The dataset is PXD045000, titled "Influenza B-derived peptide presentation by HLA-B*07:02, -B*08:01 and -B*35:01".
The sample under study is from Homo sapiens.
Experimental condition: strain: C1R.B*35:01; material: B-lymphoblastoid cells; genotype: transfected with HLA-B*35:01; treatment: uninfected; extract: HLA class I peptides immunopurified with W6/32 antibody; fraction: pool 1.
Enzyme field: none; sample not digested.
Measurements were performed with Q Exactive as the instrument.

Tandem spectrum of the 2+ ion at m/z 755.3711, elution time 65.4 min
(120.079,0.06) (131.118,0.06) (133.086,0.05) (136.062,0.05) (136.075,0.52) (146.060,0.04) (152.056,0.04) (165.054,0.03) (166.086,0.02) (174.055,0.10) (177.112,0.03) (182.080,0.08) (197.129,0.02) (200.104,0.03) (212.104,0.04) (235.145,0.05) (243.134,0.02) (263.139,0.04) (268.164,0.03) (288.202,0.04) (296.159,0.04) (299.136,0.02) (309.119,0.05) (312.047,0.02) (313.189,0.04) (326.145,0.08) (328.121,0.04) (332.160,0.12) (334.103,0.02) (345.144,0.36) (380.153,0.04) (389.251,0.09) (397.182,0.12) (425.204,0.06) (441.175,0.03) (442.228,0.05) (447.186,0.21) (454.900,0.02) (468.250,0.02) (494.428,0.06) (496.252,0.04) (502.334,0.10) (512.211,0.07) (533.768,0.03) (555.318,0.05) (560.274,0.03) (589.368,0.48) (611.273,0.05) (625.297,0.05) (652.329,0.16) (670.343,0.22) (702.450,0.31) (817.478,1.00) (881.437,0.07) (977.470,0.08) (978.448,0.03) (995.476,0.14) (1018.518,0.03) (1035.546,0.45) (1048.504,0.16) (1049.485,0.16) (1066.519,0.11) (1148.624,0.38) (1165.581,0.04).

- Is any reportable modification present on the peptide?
  Modifications to report: none.

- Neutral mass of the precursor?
  1508.728 Da, obtained as 2 × (m/z − 1.00728).

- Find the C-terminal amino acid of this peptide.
  Y (tyrosine).

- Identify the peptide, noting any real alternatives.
    QAIELDPNNAVYY [99%]

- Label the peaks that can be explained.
  182.080 → y1
345.144 → y2
200.104 → b2
313.189 → b3
442.228 → b4
555.318 → b5
670.343 → b6
881.437 → b8
995.476 → b9
1066.519 → b10
1165.581 → b11
296.159 → b3-NH3
425.204 → b4-NH3
652.329 → b6-H2O
977.470 → b9-H2O
978.448 → b9-NH3
1048.504 → b10-H2O
1049.485 → b10-NH3
326.145 → PNN internal
397.182 → PNNA internal
441.175 → DPNN internal
496.252 → PNNAV internal
136.075 → Imm-Y

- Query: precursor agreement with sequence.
  Error +8.6 ppm vs. calculated m/z 755.3646.